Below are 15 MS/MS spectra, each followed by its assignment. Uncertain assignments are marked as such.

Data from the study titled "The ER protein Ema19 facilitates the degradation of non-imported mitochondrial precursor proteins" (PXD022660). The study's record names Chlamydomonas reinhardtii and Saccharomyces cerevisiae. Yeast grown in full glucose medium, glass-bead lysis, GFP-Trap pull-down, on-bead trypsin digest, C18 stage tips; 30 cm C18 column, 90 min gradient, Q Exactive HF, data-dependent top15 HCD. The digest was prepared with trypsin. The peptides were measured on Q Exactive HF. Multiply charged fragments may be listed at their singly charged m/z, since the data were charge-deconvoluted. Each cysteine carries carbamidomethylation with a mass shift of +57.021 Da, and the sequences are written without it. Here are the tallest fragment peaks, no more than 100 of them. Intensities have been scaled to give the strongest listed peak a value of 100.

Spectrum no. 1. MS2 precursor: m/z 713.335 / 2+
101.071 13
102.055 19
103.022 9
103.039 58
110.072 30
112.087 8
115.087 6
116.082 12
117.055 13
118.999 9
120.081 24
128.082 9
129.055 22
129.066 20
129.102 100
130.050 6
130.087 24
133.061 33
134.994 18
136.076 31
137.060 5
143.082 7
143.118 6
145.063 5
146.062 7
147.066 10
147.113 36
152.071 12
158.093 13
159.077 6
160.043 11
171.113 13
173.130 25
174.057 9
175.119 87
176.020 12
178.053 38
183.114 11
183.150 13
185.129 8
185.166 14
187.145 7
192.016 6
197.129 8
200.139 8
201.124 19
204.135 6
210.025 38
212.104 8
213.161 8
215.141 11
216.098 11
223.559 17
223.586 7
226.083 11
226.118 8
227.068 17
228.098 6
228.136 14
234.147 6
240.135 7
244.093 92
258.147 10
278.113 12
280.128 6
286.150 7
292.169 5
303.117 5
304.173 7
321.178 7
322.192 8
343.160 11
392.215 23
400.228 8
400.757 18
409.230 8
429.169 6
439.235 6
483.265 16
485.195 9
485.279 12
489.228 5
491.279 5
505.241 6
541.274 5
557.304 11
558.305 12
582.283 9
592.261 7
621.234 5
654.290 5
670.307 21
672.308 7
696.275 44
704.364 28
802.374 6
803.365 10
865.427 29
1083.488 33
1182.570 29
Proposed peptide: ENVTDYDSQRAK
Posterior probability: 50%
Precursor neutral mass: 1424.655 Da
Explained peaks: imm Q at 101.071, a1+ at 102.055, imm R-NH3 at 112.087, y1-H2O+ at 129.102, y1-NH3+ at 130.087, imm Y at 136.076, y1+ at 147.113, y2-H2O+ at 200.139, y2-NH3+ at 201.124, a2+ at 216.098, b2-H2O+ at 226.083, b2-NH3+ at 227.068, b2+ at 244.093, b3+ at 343.160, y4-NH3+ at 485.279, y6+ at 704.364, y9+ at 1083.488, y10+ at 1182.570

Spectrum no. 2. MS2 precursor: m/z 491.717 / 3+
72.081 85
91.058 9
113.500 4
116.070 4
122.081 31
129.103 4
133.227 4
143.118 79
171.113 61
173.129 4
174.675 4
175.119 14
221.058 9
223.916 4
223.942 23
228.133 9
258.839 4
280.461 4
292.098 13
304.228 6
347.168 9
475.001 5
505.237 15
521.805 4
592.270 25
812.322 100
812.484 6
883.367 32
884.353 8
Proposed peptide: none found
Precursor neutral mass: 1472.129 Da

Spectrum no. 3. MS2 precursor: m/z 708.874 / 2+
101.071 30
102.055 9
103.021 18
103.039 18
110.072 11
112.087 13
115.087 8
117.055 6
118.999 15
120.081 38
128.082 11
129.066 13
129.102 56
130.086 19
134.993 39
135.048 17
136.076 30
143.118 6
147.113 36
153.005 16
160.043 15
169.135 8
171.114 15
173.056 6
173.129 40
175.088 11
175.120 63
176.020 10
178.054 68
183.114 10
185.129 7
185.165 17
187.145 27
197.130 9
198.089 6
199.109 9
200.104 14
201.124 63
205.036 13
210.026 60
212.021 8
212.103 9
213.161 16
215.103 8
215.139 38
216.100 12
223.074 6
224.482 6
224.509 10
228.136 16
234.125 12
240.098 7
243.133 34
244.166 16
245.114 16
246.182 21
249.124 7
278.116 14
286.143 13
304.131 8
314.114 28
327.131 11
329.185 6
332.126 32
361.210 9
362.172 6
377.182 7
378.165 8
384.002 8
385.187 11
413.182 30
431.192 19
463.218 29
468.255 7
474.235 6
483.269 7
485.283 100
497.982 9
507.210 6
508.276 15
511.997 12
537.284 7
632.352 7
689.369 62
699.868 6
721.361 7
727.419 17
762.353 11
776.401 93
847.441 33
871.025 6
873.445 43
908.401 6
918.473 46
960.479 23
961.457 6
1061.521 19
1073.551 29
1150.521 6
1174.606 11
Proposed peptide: none found
Precursor neutral mass: 1415.733 Da

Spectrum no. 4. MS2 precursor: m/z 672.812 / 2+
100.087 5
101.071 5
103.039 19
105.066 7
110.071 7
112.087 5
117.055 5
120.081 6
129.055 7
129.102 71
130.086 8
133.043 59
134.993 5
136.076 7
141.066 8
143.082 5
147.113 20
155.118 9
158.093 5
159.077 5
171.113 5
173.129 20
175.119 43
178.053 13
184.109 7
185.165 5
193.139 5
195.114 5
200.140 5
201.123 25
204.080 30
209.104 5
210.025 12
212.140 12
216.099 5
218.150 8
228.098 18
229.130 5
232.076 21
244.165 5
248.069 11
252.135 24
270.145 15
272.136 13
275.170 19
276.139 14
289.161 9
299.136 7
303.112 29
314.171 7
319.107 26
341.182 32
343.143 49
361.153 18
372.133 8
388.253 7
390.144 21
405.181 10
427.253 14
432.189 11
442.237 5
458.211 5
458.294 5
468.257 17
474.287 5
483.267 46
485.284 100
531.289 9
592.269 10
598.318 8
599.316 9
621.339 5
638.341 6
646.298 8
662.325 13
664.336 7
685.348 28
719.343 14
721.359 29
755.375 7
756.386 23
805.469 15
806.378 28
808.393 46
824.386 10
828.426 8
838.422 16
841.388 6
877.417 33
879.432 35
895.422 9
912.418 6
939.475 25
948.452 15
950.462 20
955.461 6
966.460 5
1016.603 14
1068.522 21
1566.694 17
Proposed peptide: unassigned
Precursor neutral mass: 1343.609 Da

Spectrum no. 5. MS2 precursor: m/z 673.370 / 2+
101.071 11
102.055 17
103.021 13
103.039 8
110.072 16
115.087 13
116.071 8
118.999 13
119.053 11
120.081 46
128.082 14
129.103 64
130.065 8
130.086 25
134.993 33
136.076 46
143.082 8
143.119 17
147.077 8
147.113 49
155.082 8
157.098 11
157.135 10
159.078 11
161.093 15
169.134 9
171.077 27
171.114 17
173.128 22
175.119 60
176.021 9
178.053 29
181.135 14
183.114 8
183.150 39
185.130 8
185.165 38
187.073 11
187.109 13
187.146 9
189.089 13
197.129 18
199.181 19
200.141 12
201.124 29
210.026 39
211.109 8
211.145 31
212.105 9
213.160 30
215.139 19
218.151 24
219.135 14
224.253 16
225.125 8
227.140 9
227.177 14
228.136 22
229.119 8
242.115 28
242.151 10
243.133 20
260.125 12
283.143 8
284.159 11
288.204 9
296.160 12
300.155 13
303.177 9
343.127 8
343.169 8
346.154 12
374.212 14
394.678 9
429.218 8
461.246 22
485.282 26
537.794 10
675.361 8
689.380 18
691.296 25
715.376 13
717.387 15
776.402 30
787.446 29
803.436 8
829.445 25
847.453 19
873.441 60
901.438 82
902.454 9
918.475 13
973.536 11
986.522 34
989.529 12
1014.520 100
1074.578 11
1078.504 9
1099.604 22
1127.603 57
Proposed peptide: unidentified
Precursor neutral mass: 1344.725 Da

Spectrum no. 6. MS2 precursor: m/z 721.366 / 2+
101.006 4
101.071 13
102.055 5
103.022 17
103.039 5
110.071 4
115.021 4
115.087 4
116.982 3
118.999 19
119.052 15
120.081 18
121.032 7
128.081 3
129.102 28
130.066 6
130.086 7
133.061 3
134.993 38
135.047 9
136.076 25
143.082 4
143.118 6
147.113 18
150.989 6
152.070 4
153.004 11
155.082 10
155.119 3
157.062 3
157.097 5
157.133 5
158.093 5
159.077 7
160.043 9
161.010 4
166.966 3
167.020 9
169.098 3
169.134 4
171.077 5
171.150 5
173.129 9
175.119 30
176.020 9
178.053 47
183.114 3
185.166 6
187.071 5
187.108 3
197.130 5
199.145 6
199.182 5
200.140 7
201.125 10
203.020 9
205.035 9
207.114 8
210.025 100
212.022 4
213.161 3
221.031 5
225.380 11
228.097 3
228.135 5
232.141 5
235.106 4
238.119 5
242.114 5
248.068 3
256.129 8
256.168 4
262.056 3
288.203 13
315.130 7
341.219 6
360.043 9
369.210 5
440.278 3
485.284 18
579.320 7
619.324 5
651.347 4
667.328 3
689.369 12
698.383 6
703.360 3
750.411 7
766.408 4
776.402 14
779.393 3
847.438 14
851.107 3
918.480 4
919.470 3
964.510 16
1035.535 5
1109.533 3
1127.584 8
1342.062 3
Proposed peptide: not identified
Precursor neutral mass: 1440.717 Da

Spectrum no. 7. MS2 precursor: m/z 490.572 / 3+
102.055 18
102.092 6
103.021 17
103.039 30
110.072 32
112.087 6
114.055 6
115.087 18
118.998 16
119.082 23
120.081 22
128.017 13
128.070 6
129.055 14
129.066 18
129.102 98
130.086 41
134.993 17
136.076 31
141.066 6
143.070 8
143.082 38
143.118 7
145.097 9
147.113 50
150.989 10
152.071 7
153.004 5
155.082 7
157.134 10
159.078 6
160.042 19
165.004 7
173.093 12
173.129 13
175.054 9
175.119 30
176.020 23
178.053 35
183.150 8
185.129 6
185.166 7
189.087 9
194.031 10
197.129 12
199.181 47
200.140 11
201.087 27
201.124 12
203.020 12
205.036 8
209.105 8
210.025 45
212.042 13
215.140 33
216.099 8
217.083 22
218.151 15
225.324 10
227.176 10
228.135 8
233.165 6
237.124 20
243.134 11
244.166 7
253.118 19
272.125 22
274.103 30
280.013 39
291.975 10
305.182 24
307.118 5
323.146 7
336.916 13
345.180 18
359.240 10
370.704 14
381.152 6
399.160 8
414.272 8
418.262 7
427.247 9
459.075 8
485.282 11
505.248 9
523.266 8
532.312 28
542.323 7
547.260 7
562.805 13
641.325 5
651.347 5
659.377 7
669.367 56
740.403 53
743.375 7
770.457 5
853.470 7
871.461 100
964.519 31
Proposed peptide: not identified
Precursor neutral mass: 1468.694 Da

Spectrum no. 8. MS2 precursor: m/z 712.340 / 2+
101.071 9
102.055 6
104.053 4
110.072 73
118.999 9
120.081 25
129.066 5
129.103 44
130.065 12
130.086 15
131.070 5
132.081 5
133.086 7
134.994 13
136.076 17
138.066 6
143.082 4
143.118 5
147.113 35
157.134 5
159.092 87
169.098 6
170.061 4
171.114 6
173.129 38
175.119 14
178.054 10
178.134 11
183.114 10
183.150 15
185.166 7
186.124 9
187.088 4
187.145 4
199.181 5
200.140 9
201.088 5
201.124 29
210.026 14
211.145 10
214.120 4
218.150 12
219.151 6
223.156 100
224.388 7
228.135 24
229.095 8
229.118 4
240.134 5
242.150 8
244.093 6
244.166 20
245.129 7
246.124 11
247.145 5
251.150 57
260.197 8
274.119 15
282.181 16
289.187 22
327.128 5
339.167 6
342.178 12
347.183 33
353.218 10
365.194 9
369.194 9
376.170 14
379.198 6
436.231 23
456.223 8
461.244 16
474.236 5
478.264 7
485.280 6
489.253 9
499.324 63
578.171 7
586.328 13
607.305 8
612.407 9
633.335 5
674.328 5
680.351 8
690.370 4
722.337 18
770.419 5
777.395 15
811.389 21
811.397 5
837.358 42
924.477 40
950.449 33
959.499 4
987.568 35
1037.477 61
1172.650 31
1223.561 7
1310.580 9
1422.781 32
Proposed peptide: unknown
Precursor neutral mass: 1422.665 Da

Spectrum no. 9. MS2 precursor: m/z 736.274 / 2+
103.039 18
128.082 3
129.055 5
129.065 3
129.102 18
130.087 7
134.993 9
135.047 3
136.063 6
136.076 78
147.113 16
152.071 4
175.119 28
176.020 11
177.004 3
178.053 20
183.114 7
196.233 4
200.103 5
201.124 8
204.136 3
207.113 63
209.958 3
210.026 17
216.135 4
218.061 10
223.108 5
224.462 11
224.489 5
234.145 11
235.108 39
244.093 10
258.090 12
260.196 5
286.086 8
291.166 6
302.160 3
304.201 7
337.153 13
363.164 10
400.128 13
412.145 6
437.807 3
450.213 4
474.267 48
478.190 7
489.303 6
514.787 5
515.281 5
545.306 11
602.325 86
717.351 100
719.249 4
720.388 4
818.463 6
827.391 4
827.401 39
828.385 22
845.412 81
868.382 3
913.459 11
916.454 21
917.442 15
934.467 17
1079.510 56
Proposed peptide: none found
Precursor neutral mass: 1470.533 Da

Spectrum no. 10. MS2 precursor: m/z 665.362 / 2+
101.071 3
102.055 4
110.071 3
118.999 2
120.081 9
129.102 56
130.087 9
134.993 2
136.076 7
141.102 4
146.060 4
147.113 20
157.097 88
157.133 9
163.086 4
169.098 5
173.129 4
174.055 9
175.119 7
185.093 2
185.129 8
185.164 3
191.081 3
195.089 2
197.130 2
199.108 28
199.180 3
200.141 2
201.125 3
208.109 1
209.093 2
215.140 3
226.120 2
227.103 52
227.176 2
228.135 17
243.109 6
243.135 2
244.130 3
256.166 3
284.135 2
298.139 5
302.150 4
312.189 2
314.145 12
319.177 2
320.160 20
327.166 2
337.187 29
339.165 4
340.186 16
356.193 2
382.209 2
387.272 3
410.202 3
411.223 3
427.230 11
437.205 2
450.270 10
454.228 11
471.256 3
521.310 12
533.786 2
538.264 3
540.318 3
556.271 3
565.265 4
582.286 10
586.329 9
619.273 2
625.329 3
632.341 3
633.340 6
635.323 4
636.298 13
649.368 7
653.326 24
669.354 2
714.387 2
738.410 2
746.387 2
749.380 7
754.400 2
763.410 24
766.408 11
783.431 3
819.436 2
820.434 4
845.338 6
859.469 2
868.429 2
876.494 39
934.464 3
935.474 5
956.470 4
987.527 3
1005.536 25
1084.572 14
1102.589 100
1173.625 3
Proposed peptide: no confident match
Precursor neutral mass: 1328.709 Da

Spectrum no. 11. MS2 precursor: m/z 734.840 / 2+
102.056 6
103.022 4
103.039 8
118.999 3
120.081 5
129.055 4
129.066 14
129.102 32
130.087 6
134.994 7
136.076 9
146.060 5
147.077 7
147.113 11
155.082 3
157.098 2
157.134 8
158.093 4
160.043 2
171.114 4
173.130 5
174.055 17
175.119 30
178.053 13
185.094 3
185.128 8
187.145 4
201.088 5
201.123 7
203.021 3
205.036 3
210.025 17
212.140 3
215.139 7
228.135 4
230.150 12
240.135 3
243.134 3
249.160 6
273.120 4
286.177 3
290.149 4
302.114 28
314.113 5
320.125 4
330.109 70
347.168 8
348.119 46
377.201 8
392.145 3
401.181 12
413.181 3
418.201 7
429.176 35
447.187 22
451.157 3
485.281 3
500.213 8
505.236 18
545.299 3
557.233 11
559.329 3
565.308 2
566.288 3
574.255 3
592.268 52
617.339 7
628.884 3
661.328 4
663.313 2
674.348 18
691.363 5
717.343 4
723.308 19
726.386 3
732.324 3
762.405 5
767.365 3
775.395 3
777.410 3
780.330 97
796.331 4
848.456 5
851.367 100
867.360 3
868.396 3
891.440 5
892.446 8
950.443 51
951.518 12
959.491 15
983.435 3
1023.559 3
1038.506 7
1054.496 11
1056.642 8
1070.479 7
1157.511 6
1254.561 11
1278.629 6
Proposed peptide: none found
Precursor neutral mass: 1467.665 Da

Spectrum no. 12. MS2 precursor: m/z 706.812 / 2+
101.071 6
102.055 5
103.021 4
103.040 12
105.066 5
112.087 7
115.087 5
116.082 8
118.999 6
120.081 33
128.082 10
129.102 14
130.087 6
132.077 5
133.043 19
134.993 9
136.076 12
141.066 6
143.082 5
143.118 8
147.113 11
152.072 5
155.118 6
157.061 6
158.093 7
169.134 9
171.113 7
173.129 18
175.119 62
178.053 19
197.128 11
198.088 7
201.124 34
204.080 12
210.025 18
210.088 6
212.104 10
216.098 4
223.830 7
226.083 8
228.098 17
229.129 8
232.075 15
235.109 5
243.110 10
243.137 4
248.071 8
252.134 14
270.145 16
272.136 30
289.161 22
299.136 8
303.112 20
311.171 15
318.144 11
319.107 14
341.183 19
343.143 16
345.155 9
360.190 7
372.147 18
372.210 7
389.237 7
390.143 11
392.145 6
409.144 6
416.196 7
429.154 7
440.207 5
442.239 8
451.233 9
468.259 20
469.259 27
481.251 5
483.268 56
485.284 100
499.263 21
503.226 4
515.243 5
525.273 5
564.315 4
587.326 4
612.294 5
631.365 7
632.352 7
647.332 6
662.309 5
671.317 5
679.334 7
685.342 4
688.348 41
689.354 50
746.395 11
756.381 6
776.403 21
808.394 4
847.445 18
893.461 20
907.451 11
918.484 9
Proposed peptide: ACSAWRASCTSR
Posterior probability: 30%
Precursor neutral mass: 1411.609 Da
Explained peaks: imm R-NH3 at 112.087, imm C(cam) at 133.043, y1-NH3+ at 158.093, y1+ at 175.119, a2+ at 204.080, b2+ at 232.075, b3+ at 319.107, b4+ at 390.143

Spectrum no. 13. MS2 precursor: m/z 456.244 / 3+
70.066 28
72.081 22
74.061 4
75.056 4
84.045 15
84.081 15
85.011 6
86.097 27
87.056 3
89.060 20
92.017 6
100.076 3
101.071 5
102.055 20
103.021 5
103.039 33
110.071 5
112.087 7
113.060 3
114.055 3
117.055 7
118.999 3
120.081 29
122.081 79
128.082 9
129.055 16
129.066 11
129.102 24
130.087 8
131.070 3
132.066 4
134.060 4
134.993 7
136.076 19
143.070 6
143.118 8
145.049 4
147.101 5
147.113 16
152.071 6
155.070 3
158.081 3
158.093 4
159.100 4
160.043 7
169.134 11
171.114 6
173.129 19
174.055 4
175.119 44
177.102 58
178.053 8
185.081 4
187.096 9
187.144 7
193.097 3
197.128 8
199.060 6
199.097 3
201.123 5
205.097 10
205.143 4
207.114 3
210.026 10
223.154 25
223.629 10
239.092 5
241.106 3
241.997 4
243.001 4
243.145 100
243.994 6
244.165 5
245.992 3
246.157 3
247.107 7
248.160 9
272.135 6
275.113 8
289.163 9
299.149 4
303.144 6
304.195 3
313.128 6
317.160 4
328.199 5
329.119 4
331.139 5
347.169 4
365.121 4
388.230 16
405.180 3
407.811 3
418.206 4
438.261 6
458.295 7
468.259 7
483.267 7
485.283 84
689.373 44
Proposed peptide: no reliable match
Precursor neutral mass: 1365.710 Da

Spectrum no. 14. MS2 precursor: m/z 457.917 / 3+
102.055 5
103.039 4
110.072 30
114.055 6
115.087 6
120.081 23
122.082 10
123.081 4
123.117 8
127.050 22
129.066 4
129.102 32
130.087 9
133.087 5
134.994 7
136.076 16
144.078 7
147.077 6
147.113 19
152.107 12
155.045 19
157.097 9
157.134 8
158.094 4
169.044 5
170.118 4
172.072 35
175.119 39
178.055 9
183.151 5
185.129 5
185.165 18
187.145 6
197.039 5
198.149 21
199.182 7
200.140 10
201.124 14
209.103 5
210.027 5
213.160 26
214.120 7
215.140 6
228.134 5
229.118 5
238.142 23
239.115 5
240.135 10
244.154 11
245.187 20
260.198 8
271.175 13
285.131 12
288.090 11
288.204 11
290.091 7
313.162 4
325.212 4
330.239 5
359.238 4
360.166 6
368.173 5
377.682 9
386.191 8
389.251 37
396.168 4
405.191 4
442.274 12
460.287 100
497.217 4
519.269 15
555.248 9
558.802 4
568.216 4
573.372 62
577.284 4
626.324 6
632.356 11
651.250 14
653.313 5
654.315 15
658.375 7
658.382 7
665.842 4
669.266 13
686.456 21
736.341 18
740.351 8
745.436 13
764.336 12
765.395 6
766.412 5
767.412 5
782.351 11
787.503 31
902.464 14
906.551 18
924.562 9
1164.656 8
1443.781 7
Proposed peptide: GNEFHTILATLR
Posterior probability: 99%
Cleavages seen: 9 of 11
Precursor neutral mass: 1370.729 Da
Explained peaks: imm E at 102.055, imm H at 110.072, imm F at 120.081, a2+ at 144.078, b2-NH3+ at 155.045, int(LA-CO) at 157.134, y1-NH3+ at 158.094, b2+ at 172.072, y1+ at 175.119, int(LA) at 185.129, int(TI-CO) at 187.145, int(TI) at 215.140, int(HT) at 239.115, y2-NH3+ at 271.175, y2+ at 288.204, y3+ at 389.251, y4-H2O+ at 442.274, y4+ at 460.287, b5-NH3+ at 568.216, y5+ at 573.372, b6-NH3+ at 669.266, y6+ at 686.456, b7-NH3+ at 782.351, y7+ at 787.503, y8-H2O+ at 906.551, y8+ at 924.562

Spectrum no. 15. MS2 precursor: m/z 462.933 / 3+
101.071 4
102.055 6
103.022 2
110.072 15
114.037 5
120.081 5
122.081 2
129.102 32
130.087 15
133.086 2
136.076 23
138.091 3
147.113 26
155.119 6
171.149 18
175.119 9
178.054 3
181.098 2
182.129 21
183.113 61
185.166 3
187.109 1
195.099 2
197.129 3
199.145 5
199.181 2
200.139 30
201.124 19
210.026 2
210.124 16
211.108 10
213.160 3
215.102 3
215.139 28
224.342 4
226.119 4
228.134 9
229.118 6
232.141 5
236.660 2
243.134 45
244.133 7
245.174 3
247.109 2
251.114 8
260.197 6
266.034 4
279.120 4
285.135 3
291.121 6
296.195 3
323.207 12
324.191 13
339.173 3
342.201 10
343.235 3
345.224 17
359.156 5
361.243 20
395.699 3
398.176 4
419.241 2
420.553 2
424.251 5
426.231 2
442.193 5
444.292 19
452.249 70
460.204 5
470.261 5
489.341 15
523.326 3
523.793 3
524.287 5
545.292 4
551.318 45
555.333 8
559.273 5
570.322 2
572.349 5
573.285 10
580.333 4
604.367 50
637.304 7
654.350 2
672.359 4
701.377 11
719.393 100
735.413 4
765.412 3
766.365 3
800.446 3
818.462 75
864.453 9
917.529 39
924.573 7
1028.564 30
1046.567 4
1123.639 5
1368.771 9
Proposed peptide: VQILKGRGSSEGR
Posterior probability: 90%
Cleavages seen: 5 of 12
Precursor neutral mass: 1385.777 Da
Explained peaks: imm Q at 101.071, imm E at 102.055, y1+ at 175.119, y3++ at 181.098, a2+ at 200.139, b2-H2O+ at 210.124, b2-NH3+ at 211.108, b2+ at 228.134, y2+ at 232.141, b3-H2O+ at 323.207, b3-NH3+ at 324.191, y10++ at 523.793, y11++ at 580.333, y10-H2O+ at 1028.564, y10+ at 1046.567